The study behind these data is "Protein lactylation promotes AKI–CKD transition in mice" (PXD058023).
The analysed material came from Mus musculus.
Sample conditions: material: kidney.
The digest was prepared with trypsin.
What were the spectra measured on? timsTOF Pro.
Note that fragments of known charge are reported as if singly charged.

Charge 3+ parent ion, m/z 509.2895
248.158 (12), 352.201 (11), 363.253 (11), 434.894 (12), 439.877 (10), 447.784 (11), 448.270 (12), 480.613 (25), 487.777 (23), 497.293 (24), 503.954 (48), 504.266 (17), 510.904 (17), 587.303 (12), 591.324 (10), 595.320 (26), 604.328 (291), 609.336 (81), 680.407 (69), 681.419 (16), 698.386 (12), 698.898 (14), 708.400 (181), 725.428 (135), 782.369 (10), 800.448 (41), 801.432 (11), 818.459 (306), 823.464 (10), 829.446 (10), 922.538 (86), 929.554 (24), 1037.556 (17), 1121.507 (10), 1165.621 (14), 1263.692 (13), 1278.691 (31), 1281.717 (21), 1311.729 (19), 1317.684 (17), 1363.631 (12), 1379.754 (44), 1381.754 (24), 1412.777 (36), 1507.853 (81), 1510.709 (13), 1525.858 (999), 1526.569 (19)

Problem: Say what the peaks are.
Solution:
m/z 248.158: y2+
m/z 352.201: b3+
m/z 487.777: y8++
m/z 587.303: y5-NH3+
m/z 591.324: b6-H2O+
m/z 604.328: y5+
m/z 609.336: b6+
m/z 680.407: a7+
m/z 698.386: y12-NH3++
m/z 708.400: b7+
m/z 800.448: y6-H2O+
m/z 801.432: y6-NH3+
m/z 818.459: y6+
m/z 922.538: b8+
m/z 1037.556: b9+
m/z 1165.621: b10+
m/z 1278.691: b11+
m/z 1311.729: y11+
m/z 1379.754: b12+
m/z 1412.777: y12+
m/z 1525.858: precursor+

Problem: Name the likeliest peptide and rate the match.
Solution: ITHLSGVK[+86.0368]DQLTK
Estimated confidence: probable

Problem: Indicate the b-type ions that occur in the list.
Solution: b3, b6, b7, b8, b9, b10, b11 and b12.